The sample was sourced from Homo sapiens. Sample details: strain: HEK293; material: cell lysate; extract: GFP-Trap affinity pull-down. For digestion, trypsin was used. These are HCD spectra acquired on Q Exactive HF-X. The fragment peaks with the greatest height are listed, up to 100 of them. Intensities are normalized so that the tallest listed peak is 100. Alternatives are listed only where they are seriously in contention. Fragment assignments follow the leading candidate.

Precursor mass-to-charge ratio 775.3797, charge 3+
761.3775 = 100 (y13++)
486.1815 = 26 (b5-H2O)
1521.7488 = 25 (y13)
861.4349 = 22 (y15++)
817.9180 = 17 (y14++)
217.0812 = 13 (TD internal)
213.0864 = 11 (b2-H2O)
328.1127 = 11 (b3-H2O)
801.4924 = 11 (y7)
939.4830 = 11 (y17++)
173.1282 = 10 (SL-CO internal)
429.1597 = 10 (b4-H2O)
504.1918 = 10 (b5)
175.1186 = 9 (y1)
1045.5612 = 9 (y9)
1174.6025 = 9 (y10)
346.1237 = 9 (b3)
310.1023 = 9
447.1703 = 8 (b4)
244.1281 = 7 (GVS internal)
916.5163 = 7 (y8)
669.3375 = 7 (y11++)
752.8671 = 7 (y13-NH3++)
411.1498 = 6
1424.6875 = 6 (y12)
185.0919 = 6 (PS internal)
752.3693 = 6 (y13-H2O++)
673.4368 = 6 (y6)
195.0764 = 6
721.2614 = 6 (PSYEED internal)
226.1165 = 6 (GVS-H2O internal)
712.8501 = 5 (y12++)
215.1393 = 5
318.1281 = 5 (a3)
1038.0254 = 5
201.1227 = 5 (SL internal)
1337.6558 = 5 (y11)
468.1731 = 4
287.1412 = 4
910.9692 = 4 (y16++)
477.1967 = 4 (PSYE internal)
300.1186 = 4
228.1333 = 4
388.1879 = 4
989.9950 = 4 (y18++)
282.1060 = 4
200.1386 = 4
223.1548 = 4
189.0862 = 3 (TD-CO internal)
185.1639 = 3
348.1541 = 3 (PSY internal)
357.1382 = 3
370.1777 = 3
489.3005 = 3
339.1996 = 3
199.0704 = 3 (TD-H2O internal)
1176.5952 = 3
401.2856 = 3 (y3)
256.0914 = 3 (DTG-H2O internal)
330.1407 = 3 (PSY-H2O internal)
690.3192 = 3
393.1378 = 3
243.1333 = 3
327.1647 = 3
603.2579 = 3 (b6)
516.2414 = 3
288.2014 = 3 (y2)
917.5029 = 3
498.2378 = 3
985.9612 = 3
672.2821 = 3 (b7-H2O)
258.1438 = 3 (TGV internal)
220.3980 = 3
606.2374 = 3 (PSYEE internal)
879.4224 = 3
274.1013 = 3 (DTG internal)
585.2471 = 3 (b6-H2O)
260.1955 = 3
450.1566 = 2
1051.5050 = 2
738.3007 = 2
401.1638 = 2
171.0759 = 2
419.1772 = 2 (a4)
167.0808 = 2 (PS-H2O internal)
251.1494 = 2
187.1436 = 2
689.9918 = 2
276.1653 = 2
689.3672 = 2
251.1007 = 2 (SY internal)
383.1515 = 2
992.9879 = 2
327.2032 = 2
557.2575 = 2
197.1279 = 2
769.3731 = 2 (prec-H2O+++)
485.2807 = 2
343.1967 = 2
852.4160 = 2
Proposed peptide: (ac)-STDTGVSLPSYEEDQGSKLIR
How sure: 99%
Molecular formula: C98H158N26O39; Share of listed intensity explained: 75%